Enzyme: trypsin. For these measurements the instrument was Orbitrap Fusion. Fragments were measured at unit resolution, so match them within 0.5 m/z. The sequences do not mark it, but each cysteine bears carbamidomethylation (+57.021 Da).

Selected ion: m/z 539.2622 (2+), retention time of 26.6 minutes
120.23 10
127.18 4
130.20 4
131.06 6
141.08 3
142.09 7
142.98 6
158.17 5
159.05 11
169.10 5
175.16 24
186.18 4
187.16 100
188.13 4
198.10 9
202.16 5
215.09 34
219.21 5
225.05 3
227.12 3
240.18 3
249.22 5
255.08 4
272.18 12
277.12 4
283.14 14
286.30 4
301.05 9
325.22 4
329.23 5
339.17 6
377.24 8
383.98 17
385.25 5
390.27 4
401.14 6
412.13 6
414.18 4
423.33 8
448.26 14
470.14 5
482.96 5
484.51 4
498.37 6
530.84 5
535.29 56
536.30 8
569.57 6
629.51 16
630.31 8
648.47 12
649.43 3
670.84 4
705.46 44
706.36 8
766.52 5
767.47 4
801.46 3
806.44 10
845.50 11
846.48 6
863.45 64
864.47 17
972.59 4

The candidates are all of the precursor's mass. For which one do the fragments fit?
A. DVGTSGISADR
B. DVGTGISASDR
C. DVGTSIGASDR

Answer: B

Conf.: high
Peaks accounted for: 158.17 = y1-NH3, 175.16 = y1, 187.16 = a2, 198.10 = b2-NH3, 215.09 = b2, 272.18 = b3, 377.24 = y3, 412.13 = b5-H2O, 423.33 = y9-H2O++, 448.26 = y4, 535.29 = y5, 536.30 = y5 isotope, 648.47 = y6, 649.43 = y6 isotope, 705.46 = y7, 706.36 = y7 isotope, 806.44 = y8, 845.50 = y9-H2O, 863.45 = y9, 864.47 = y9 isotope